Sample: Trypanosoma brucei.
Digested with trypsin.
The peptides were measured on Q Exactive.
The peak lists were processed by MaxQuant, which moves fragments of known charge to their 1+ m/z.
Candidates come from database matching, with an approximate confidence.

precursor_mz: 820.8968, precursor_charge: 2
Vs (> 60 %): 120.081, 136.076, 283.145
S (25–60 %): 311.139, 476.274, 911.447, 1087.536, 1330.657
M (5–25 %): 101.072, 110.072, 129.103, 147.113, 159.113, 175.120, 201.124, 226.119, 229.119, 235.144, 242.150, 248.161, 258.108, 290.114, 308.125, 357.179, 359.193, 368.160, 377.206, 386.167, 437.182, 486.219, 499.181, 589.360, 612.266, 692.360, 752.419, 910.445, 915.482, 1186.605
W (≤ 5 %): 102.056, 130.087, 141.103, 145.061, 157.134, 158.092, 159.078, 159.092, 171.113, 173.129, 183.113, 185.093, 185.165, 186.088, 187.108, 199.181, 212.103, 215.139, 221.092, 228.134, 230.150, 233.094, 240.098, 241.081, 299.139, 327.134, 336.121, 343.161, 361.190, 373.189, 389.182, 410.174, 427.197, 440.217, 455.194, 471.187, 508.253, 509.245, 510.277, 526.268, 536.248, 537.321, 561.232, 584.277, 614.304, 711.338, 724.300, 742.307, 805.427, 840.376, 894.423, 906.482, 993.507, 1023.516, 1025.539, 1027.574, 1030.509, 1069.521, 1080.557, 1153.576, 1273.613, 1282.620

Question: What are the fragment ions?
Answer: 147.113 -> y1 +K, 248.161 -> y2 +T, 377.206 -> y3 +E, 476.274 -> y4 +V, 589.360 -> y5 +I, 752.419 -> y6 +Y, 915.482 -> y7 +Y, 1030.509 -> y8 +D, 1087.536 -> y9 +G, 1186.605 -> y10 +V, 1330.657 -> y12 +GS, 311.139 -> b2 +FY, 368.160 -> b3 +G, 455.194 -> b4 +S, 129.103 -> y1-H2O, 130.087 -> y1-NH3, 230.150 -> y2-H2O, 359.193 -> y3-H2O, 1069.521 -> y9-H2O, 437.182 -> b4-H2O, 536.248 -> b5-H2O, 283.145 -> a2, 427.197 -> a4, 145.061 -> int(GS), 159.113 -> int(SV-CO), 187.108 -> int(SV), 201.124 -> int(VE-CO), 221.092 -> int(YG), 229.119 -> int(VE), 290.114 -> int(YGS-H2O), 299.139 -> int(YY-CO), 308.125 -> int(YGS), 327.134 -> int(YY), 336.121 -> int(GDY), 440.217 -> int(YYI), 499.181 -> int(GDYY), 102.056 -> immonium E, 120.081 -> immonium F, 136.076 -> immonium Y

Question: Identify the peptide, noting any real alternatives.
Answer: FYGSVGDYYIVETK - 99%

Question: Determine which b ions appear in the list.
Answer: b2, b3 and b4.

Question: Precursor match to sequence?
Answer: Theoretical m/z 820.8958; mass error +1.3 ppm.

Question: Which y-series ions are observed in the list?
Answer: y1, y2, y3, y4, y5, y6, y7, y8, y9, y10 and y12.